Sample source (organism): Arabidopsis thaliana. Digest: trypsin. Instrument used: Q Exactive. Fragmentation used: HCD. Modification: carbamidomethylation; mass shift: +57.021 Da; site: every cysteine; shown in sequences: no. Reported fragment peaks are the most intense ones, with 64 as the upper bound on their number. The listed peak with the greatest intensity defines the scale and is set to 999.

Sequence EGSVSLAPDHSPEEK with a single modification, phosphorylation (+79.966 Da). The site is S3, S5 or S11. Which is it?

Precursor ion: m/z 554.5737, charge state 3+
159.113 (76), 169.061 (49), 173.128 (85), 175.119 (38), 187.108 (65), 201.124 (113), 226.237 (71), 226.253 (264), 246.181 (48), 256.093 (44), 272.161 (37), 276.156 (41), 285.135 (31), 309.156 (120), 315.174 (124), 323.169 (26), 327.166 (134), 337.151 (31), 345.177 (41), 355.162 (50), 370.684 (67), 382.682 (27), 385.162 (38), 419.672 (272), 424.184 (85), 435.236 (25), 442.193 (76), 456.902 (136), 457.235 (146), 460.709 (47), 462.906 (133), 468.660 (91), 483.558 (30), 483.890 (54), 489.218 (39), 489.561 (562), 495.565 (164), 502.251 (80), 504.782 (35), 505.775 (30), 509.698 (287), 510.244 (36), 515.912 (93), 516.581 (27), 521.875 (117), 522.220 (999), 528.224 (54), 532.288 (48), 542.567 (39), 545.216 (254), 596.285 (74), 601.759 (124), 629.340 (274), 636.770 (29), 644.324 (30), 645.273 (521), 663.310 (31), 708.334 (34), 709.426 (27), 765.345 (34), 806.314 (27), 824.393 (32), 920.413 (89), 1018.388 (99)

The site turns out to be S11: EGSVSLAPDHS(ph)PEEK. The signal assigned to y8++ at 509.698, y9++ at 545.216 and y10++ at 601.759 is compatible with S11 and not with S5. On the basis of y8++ at 509.698, y9++ at 545.216 and y11++ at 645.273, the site that fits is S11, not S3.

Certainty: 99%
Labelled peaks: y11++ (645.273) | y8++ (509.698) | y9++ (545.216) | y10++ (601.759) | y8 (1018.388) | y8-H3PO4 (920.413) | y4 (502.251) | b5-H2O (442.193) | y11-H3PO4++ (596.285) | b4-H2O (355.162) | b2-H2O (169.061) | y8-H3PO4++ (460.709) | b3-H2O (256.093) | y2 (276.156) | int SLA (272.161) | y6-H3PO4 (708.334) | b7 (644.324) | y6 (806.314)